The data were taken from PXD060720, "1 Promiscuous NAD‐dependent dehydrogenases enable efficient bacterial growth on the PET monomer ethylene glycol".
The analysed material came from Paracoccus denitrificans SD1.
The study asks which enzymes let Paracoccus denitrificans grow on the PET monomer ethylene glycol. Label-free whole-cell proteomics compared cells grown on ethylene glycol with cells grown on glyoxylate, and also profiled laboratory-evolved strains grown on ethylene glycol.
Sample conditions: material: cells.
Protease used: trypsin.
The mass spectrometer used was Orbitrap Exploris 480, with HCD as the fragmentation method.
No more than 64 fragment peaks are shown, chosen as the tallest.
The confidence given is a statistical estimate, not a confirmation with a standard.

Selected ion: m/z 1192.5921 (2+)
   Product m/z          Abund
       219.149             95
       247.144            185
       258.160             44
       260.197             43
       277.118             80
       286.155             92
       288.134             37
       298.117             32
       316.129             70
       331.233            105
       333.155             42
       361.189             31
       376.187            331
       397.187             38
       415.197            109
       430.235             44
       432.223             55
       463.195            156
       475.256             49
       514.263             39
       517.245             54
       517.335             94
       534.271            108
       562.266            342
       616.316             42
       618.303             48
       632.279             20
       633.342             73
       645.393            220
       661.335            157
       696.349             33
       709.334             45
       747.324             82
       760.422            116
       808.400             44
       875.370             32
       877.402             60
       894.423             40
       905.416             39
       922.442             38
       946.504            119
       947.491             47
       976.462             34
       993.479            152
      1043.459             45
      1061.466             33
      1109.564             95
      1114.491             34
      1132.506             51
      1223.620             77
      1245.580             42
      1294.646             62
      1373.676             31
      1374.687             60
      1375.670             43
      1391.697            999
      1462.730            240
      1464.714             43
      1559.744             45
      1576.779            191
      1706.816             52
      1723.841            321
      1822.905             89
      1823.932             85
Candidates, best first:
  VFEWVFNAPANYWDGASVAIK: 99%
Formula: C115H158N26O30
Monoisotopic mass: 2383.1637 Da
Mass error: +2.5 ppm
Share of listed intensity explained: 85%
Bond coverage: 16 of 20
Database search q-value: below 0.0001
Protein's organism: Paracoccus denitrificans
Order not shown by the fragments: V1-F2, G15-A16, S17-V18, I20-K21
Peaks accounted for: {"260.197": "y2", "331.233": "y3", "517.335": "y5", "645.393": "y7", "760.422": "y8", "946.504": "y9", "1109.564": "y10", "1223.620": "y11", "1294.646": "y12", "1391.697": "y13", "696.349": "y13 2+", "1462.730": "y14", "1576.779": "y15", "1723.841": "y16", "1822.905": "y17", "247.144": "b2", "376.187": "b3", "562.266": "b4", "661.335": "b5", "808.400": "b6", "922.442": "b7", "993.479": "b8", "1373.676": "y13-H2O", "1374.687": "y13-NH3", "1559.744": "y15-NH3", "1706.816": "y16-NH3", "905.416": "b7-NH3", "976.462": "b8-NH3", "219.149": "a2", "534.271": "a4", "633.342": "a5", "258.160": "internal WV-CO", "277.118": "internal FE", "286.155": "internal WV", "288.134": "internal EW-CO", "298.117": "internal EW-H2O", "316.129": "internal EW", "333.155": "internal FNA", "361.189": "internal VFN", "397.187": "internal EWV-H2O", "415.197": "internal EWV", "432.223": "internal VFNA", "463.195": "internal FEW", "632.279": "internal PANYW"}